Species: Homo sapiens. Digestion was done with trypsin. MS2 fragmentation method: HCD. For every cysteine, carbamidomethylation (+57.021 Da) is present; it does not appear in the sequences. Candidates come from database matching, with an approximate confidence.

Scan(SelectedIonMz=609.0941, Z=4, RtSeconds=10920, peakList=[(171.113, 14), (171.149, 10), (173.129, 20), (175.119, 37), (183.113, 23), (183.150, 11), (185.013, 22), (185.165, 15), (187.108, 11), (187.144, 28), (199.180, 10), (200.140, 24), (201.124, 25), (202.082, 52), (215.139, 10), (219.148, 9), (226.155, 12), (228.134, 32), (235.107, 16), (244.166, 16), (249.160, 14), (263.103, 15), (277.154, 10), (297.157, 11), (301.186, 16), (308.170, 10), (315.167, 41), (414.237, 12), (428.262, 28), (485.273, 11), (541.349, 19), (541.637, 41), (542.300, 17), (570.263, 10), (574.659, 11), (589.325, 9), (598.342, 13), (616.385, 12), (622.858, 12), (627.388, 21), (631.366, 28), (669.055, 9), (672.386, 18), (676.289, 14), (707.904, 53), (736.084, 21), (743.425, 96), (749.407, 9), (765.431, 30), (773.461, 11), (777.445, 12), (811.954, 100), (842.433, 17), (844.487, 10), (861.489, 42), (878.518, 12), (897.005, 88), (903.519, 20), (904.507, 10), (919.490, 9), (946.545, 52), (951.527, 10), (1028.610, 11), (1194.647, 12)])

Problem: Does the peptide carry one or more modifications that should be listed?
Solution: No, none to report.

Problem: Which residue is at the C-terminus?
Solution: Arginine (R).

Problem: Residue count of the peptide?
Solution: Number of residues: 24.

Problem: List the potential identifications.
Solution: AGVSNIVAVHAAVTGLSVEEVVRR, 99%

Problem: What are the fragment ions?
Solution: y1 175.119 | y11^2+ 622.858 | y12^2+ 672.386 | y13^2+ 707.904 | y14^2+ 743.425 | y15^2+ 811.954 | y15^3+ 541.637 | y16^2+ 861.489 | y16^3+ 574.659 | y17^2+ 897.005 | y17^3+ 598.342 | y18^2+ 946.545 | y18^3+ 631.366 | y19^3+ 669.055 | y21^3+ 736.084 | b3 228.134 | b4 315.167 | b6 542.300 | b4-H2O 297.157 | b17-H2O^2+ 765.431 | a3 200.140 | internal VA 171.113 | internal VT-CO 173.129 | internal VT-H2O 183.113 | internal VS 187.108 | internal VT 201.124 | internal SN 202.082 | internal AVH 308.170 | internal VSNI 414.237

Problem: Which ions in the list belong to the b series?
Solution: b3, b4 and b6.

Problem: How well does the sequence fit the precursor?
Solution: The calculated m/z equals 609.0948; accordingly, the error equals -1.1 ppm.

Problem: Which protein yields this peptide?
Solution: Tryptophan--tRNA ligase, mitochondrial (WARS2, Q9UGM6), residues 270 to 293.

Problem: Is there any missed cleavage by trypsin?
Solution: Yes, 1: after R23.